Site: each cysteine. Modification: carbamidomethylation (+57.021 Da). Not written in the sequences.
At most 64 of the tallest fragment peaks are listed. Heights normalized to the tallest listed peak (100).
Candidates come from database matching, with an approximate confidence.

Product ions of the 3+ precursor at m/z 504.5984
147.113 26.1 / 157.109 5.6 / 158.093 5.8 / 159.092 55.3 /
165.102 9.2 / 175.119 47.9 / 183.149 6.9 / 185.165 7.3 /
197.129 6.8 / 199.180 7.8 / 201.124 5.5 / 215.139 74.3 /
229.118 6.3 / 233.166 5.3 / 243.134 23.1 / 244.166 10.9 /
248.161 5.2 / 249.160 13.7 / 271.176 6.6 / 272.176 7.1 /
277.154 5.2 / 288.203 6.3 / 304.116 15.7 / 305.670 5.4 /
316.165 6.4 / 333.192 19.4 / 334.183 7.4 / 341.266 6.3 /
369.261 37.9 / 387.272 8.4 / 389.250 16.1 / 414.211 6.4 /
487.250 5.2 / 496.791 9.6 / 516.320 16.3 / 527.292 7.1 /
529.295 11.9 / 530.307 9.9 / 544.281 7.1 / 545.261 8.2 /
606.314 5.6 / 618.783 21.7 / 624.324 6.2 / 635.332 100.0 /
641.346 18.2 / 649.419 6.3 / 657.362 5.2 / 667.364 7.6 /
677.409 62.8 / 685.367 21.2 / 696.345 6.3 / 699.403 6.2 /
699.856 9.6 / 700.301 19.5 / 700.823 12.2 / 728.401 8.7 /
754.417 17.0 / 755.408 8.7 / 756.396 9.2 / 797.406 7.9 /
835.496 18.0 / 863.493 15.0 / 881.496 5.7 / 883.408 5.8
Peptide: IEPDRAQADEVLR - secure
Modifications: none
Formula: C63H106N20O23
Calculated mass: 1510.7740 Da
Intensity explained: 34%
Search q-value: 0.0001
Protein match: Periplakin (PPL, F1N2K8)
Residues: 1112-1124
Observed mass: 1510.773 Da
Residues whose order the peaks leave open: P3-D4, R5-D9
Assigned peaks: 175.119 is y1 +R; 288.203 is y2 +L; 387.272 is y3 +V; 516.320 is y4 +E; 529.295 is y9^2+; 635.332 is y11^2+ +PD; 699.856 is y12^2+ +E; 243.134 is b2 +IE; 157.109 is y1-18; 158.093 is y1-17; 271.176 is y2-17; 215.139 is a2; 756.396 is parent^2+
Probable second peptide in the scan: RVLPPNWK (2+, m/z 505.30): 147.113 is y1; 333.192 is y2; 369.261 is b3; 641.346 is y5; 677.409 is b6; 863.493 is b7

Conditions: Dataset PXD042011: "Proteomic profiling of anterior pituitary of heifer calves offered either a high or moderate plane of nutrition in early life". Taxonomy: Bos taurus. Recorded for this sample: material: anterior pituitary; treatment: high plane of nutrition; time: 21 weeks of age. Digestion enzyme: trypsin. Spectra were acquired by HCD fragmentation; the instrument was Q Exactive HF.